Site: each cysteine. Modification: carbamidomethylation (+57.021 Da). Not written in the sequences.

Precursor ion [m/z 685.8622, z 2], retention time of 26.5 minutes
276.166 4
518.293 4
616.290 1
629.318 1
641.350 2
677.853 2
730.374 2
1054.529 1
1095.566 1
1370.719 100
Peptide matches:
- IWGQRPDLETR, 90%
Mods: none; Molecular formula: C60H95N19O18; Calculated monoisotopic mass: 1369.7102 Da; Intensity explained: 98%; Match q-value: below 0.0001; From protein: Two-component response regulator (CCNA_03434, A0A0H3CD95); Position in protein: 215-225; Order not shown by the fragments: W2-R5, P6-D7, L8-E9, T10-R11
Peak identities:
mz,ion
276.166,y2
518.293,y4
616.290,y5-NH3
629.318,y10++
641.350,b5
730.374,y6
1054.529,y9-NH3
1095.566,b9
1370.719,parent

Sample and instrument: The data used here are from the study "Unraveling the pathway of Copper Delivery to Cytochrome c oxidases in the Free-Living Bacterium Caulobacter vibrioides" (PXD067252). Sample species: Caulobacter vibrioides NA1000. Sample conditions: strain: NA1000; material: whole cells. Digestion enzyme: trypsin. The instrument in this experiment was timsTOF Pro.